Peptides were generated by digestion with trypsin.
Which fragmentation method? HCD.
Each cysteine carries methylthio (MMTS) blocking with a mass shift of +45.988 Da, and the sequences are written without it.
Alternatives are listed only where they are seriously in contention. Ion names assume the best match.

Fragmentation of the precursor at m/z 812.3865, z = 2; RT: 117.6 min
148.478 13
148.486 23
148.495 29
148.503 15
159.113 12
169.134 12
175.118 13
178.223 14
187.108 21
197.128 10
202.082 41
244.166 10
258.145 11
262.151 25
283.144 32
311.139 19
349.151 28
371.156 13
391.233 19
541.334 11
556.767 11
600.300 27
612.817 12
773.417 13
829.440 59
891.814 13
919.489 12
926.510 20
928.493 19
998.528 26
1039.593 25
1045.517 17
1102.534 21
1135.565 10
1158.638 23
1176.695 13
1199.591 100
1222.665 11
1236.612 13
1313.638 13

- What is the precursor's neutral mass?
  Multiplying (m/z − 1.00728) by 2 gives a neutral mass of 1622.758 Da.

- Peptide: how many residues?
  The peptide is 14 residues long.

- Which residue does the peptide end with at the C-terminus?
  Arginine, i.e. R.

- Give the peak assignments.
  y1 = 175.118 | y2 = 262.151 | a2 = 283.144 | b2 = 311.139 | internal-PGSE = 371.156 | y11++ = 600.300 | y7 = 829.440 | y9 = 1045.517 | y10 = 1102.534 | y11 = 1199.591 | y12 = 1313.638

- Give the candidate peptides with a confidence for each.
  YFNPGSEPLELDSR
Match probability: 0.99